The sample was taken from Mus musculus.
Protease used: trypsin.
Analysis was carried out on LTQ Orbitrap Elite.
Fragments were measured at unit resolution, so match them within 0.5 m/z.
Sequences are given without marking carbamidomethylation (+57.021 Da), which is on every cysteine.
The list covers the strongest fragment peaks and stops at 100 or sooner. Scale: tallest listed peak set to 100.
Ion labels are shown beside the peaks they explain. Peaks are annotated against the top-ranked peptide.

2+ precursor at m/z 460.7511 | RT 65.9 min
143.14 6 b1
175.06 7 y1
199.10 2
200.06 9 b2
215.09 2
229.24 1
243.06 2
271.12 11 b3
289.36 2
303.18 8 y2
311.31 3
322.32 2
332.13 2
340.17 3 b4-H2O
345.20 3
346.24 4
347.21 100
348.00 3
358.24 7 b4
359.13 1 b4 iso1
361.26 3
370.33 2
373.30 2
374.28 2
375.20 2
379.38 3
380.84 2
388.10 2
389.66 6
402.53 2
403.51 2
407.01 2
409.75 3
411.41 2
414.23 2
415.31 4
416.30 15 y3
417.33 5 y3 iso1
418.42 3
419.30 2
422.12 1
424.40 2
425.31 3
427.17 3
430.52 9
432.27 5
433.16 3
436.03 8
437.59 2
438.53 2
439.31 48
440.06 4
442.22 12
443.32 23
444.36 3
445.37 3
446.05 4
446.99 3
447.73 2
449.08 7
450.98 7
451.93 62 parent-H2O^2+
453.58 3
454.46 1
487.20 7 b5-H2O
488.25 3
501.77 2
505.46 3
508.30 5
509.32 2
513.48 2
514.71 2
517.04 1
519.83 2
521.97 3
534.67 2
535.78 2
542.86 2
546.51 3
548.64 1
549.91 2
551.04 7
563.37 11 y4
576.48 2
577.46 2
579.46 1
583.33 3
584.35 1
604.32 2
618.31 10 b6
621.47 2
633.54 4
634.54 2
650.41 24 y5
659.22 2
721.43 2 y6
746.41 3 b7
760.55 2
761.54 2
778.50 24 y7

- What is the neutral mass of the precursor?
  From (m/z − 1.00728) × 2 we get 919.488 Da.

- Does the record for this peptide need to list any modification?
  Yes, it bears carbamylation on the N-terminus.

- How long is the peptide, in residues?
  Length: 8 residues.

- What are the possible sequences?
  (carb)-VGASFLQR
Confidence: probable

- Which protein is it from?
  Aspartate aminotransferase, mitochondrial (Got2, P05202), residues 140 to 147.

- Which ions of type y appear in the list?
  y1, y2, y3, y4, y5, y6 and y7.

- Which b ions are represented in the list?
  b1, b2, b3, b4, b6 and b7.

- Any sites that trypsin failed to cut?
  None.